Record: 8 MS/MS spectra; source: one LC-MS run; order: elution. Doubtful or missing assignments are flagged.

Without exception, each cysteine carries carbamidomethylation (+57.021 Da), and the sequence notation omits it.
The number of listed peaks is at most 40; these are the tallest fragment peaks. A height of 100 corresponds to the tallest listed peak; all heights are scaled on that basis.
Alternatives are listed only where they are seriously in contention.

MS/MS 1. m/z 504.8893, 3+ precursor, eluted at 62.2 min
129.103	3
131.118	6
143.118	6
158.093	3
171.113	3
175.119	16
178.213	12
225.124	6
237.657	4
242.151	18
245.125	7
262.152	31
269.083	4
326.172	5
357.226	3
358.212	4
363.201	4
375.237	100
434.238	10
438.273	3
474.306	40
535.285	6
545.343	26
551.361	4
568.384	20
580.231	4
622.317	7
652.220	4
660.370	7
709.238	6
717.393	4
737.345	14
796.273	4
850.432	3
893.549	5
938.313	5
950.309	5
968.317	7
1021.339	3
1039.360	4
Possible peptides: {"IQIEDGSGDAVLSR with an iron(III) ion in place of three protons (+52.911 Da) (unlocalised)": "probable"}
Marked peaks: y1 at 175.119; y2 at 262.152; y3 at 375.237; y4 at 474.306; y4++ at 237.657; y5 at 545.343; y6 at 660.370; y7 at 717.393; b2 at 242.151; b5 at 652.220; b6 at 709.238; b7 at 796.273; b9 at 968.317; b10 at 1039.360; y1-NH3 at 158.093; y2-NH3 at 245.125; y3-H2O at 357.226; y3-NH3 at 358.212; b2-NH3 at 225.124; b9-H2O at 950.309; b10-H2O at 1021.339; internal AV-CO at 143.118; internal AV at 171.113

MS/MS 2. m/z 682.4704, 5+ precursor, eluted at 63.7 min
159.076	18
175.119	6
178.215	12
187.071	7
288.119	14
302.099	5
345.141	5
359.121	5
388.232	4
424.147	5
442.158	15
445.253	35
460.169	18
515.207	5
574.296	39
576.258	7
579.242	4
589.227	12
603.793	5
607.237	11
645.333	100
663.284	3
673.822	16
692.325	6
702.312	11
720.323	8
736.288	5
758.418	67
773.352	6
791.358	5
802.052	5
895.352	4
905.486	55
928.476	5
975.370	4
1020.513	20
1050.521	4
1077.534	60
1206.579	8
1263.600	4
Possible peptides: {"HQSACKDSDWPFCSDEDW(ox)NYKCPSGCR": "outside chance"}
Marked peaks: y1 at 175.119; y5 at 576.258; y6 at 736.288; y14++ at 895.352; y15++ at 975.370; b9++ at 515.207; y10-H2O++ at 663.284

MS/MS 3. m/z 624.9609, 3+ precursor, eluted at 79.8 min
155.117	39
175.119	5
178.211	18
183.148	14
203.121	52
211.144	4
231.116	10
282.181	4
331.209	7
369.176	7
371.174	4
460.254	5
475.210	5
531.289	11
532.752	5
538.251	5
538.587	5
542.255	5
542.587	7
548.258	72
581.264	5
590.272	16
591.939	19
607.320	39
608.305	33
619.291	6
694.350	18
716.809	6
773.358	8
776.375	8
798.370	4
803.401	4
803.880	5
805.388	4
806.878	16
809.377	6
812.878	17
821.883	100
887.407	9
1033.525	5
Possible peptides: none found

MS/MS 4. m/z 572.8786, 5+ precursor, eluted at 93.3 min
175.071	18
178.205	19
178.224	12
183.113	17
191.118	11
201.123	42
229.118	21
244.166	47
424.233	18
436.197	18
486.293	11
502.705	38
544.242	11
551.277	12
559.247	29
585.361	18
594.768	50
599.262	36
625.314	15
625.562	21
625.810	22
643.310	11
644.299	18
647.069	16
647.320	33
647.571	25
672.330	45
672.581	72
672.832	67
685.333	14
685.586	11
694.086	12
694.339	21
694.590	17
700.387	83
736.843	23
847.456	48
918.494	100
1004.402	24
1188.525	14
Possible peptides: {"SSTSPDRIFFHLNAVALGD(-h2o)GGHYTCR": "outside chance"}
Marked peaks: y3 at 436.197; y4 at 599.262; y9 at 1004.402; y9++ at 502.705; y10++ at 559.247; y11 at 1188.525; y11++ at 594.768; y12++ at 644.299; y14++ at 736.843; b2 at 175.071

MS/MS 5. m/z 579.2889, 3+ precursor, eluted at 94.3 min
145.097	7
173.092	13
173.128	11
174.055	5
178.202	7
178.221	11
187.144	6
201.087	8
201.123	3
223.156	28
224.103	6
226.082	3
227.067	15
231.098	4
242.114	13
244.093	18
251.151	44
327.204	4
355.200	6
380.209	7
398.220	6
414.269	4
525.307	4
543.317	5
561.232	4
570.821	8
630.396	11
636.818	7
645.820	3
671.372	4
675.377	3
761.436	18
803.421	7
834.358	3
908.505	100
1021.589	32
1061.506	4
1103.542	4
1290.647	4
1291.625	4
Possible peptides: {"ATSIQDW(diox)VQKTIAEN": "uncertain"}
Marked peaks: y6 at 675.377; y7 at 803.421; b2 at 173.092; b7 at 834.358; b9 at 1061.506; b11 at 1290.647; b11++ at 645.820; y2-H2O at 244.093; y9-NH3 at 1103.542; b3-H2O at 242.114; b4-H2O at 355.200; b11-H2O++ at 636.818; a2 at 145.097; internal KTIA at 414.269; internal QDW(diox)V at 561.232

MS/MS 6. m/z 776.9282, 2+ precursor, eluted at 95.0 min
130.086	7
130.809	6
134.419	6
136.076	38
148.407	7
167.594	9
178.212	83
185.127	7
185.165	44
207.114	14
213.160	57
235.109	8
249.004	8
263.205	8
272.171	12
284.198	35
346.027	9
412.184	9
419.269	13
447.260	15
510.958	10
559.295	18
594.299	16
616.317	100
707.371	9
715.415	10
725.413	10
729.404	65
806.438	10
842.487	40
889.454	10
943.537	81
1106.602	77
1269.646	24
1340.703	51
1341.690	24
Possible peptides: {"LVAYYTLIGANGQR(me)": "probable"}
Error: +0.6 ppm
Marked peaks: y5 at 559.295; y6 at 616.317; y7 at 729.404; y8 at 842.487; y9 at 943.537; y10 at 1106.602; y11 at 1269.646; y12 at 1340.703; b2 at 213.160; b3 at 284.198; b4 at 447.260; b7-H2O at 806.438; a2 at 185.165; a4 at 419.269; internal AY-CO at 207.114; internal AY at 235.109; Imm-Y at 136.076

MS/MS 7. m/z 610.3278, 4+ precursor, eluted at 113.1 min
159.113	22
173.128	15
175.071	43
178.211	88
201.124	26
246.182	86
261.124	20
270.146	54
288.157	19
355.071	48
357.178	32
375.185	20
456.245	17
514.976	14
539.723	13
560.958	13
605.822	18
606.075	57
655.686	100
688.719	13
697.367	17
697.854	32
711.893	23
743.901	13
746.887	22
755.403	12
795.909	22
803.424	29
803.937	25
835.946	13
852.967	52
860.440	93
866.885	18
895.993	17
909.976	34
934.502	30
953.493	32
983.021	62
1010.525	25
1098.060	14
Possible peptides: {"SSLSVPYVIVPLKTGQQEVEVK + a calcium ion in place of two protons (+37.947 Da) (site open)": "probable"}
Marked peaks: y2 at 246.182; y12++ at 697.367; y13++ at 746.887; y14++ at 803.424; y15++ at 852.967; y16++ at 934.502; y17+++ at 655.686; y18+++ at 688.719; y20+++ at 755.403; b2 at 175.071; b3 at 288.157; b4 at 375.185; b18++ at 983.021; b3-H2O at 270.146; b4-H2O at 357.178; b5-H2O at 456.245; prec-H2O++++ at 605.822; prec-NH3++++ at 606.075; internal SL-CO at 173.128; internal SL at 201.124; internal PY at 261.124

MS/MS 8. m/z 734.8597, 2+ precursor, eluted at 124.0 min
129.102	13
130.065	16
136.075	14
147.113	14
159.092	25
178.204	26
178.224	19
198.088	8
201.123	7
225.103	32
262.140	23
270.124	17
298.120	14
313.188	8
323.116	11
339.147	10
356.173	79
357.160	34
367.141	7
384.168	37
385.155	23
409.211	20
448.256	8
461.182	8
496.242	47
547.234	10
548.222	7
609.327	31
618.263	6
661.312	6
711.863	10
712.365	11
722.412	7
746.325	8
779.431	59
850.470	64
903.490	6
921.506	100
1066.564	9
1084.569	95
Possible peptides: {"N(-nh3)TWYAAGILSFDK": "uncertain"}
Marked peaks: y1 at 147.113; y2 at 262.140; y3 at 409.211; y4 at 496.242; y5 at 609.327; y6 at 722.412; y7 at 779.431; y8 at 850.470; y9 at 921.506; y10 at 1084.569; b3 at 385.155; b4 at 548.222; y1-H2O at 129.102; y9-H2O at 903.490; y10-H2O at 1066.564; b3-H2O at 367.141; a3 at 357.160; internal LS at 201.123; internal AAGI at 313.188; Imm-Y at 136.075; Imm-W at 159.092

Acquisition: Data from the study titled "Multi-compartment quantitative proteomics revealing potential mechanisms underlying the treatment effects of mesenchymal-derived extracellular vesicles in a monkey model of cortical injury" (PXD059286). The sample derives from Macaca mulatta. Experimental condition: material: depleted plasma; health: cortical injury of primary motor cortex; time: 14 days after injury (before second infusion). Proteolytic enzyme: trypsin. Instrument and fragmentation method: Orbitrap Fusion Lumos, HCD.